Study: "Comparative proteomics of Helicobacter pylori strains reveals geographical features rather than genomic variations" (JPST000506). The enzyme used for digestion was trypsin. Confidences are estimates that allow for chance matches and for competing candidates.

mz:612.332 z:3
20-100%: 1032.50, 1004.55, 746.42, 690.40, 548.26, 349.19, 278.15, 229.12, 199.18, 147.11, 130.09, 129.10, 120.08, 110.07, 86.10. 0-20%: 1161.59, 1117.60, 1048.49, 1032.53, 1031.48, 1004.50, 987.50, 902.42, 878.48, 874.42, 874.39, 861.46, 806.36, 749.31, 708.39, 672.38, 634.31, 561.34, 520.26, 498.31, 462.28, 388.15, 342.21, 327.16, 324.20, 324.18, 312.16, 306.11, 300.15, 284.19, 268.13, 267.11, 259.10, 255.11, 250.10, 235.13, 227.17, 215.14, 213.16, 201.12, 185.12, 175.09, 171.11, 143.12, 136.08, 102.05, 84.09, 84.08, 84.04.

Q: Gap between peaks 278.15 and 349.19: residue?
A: Gap 71.04: alanine (A), residue mass 71.04.

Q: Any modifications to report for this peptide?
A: No modifications to list.

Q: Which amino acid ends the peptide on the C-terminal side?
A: That is lysine (K).

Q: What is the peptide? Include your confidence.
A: IIDRFESNGLEVIAMK, probability 0.99

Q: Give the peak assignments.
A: 147.11 = y1, 278.15 = y2, 349.19 = y3, 462.28 = y4, 561.34 = y5, 227.17 = b2, 342.21 = b3, 498.31 = b4, 861.46 = b7, 1032.50 = b9, 130.09 = y1-NH3, 672.38 = y6-H2O, 199.18 = a2, 300.15 = internal-GLE, 84.04 = E-H2O immonium, 86.10 = L/I immonium, 120.08 = F immonium